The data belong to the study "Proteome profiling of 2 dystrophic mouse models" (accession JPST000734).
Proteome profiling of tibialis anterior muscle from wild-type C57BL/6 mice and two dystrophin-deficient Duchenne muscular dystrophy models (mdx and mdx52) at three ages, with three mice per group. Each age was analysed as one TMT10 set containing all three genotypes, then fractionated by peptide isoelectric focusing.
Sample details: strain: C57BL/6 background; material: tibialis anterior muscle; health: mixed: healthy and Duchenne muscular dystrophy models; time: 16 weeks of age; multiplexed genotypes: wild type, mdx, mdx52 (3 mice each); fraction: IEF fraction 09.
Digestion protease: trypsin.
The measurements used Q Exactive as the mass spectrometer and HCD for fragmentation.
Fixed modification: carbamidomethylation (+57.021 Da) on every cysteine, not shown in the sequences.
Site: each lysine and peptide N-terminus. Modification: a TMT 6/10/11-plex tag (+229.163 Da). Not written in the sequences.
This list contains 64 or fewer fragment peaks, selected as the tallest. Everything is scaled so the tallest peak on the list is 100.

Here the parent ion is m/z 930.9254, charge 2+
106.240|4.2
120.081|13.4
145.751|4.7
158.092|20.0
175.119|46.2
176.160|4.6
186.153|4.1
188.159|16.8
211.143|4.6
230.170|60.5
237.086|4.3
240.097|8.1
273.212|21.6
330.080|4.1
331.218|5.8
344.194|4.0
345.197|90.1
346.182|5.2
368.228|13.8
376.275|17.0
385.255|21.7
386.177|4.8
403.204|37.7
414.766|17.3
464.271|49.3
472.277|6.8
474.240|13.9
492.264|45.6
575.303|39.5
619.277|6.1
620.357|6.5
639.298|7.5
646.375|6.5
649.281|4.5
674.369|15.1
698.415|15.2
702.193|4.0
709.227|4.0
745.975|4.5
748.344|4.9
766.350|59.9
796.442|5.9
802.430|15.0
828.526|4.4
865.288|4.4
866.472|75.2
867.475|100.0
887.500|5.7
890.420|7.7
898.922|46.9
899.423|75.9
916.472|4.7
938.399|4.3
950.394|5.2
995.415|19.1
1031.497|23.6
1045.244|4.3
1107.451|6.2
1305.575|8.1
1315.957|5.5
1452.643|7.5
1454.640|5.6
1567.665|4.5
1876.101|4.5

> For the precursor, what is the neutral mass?
Computed: 1859.836 Da. Method: (m/z − 1.00728) × 2.

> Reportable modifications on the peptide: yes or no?
Yes, the peptide bears oxidation on M3.

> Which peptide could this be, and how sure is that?
DFM[Oxidation]VQGGDFSEGNGR
Estimated confidence: 99%

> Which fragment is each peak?
y1 (175.119); y3 (346.182); y4 (403.204); y6 (619.277); y7 (766.350); y9 (938.399); y10 (995.415); b1 (345.197); b2 (492.264); b3 (639.298); y1-NH3 (158.092); y4-NH3 (386.177); y7-H2O (748.344); y13-CH4SO (1305.575); y14-CH4SO (1452.643); b3-CH4SO (575.303); b4-CH4SO (674.369); b5-CH4SO (802.430); b7-CH4SO (916.472); b8-CH4SO (1031.497); a2 (464.271); prec-CH4SO(2+) (898.922); imm F (120.081); whole tag (230.170); prec-CH4SO(2+) 13C (899.423)

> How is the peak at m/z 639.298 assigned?
The peak at m/z 639.298 is the ion b3, which here means the first 3 residues (DFM), charge 1+.